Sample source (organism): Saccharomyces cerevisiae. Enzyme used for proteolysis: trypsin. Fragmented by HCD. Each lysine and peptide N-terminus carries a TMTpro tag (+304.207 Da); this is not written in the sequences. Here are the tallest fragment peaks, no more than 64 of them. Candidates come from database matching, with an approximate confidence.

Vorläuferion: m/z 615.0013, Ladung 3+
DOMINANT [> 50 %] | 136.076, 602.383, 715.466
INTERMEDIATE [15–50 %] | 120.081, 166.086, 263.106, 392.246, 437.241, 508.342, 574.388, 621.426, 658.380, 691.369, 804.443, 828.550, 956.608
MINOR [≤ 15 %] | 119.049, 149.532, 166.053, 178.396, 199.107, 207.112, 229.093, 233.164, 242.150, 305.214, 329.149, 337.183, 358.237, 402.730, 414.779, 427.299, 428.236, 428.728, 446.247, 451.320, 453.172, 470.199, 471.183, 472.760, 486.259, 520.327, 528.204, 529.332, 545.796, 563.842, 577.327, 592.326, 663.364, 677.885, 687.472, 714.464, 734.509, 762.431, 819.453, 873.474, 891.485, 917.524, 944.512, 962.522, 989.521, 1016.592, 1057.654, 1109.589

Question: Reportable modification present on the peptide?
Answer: None.

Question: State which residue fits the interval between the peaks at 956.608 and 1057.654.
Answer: The interval measures 101.046 and matches threonine (T), residue mass 101.048.

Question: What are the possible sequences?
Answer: {"SPIILQTSNGGAAYF": 0.99}

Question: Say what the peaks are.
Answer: 120.081 immonium F; 136.076 immonium Y; 166.086 y1; 229.093 int(NGG); 242.150 int(LQ); 305.214 tag ion; 329.149 y2; 392.246 b1; 574.388 a3; 602.383 b3; 687.472 a4; 715.466 b4; 828.550 b5; 956.608 b6; 1057.654 b7

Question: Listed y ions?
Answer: y1 and y2.

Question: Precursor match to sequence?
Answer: The m/z calculates to 615.0022, so the error is -1.5 ppm.

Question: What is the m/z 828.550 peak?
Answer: The ion b5 gives the peak at m/z 828.550; it corresponds to the first 5 residues (SPIIL), charge 1+.

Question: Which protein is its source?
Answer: Fructose-bisphosphate aldolase (FBA1, P14540), residues 56 to 70.